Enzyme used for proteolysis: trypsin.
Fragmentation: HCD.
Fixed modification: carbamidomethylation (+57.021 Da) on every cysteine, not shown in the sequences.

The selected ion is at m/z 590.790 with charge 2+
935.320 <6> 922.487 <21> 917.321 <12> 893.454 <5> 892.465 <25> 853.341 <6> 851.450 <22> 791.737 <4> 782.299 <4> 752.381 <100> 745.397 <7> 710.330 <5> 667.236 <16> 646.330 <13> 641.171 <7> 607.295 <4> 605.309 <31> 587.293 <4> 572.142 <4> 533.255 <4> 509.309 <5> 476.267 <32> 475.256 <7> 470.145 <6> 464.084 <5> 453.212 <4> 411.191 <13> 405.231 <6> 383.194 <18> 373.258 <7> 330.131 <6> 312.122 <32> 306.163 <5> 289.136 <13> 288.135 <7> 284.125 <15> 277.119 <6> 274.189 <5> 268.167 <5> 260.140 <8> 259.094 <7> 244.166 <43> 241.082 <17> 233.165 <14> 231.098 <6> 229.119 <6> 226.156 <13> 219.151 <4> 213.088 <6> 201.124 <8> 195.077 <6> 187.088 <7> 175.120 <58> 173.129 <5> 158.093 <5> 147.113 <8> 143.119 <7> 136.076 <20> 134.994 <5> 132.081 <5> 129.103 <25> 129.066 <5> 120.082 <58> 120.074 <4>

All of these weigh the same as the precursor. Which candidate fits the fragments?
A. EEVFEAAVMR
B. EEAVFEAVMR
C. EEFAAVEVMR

B
Number of matched b and y ions: 6 for A, 10 for B and 5 for C.

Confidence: near certain, 99%
Fragment ions:
752.38 → y6
175.12 → y1
120.08 → imm(F)
312.12 → b3-H2O
476.27 → y4
605.31 → y5
851.45 → y7
922.49 → y8
241.08 → b2-H2O
411.19 → b4-H2O
289.14 → y2-NH3
259.09 → b2
231.10 → a2
405.23 → y3
277.12 → FE internal
330.13 → b3
306.16 → y2
158.09 → y1-NH3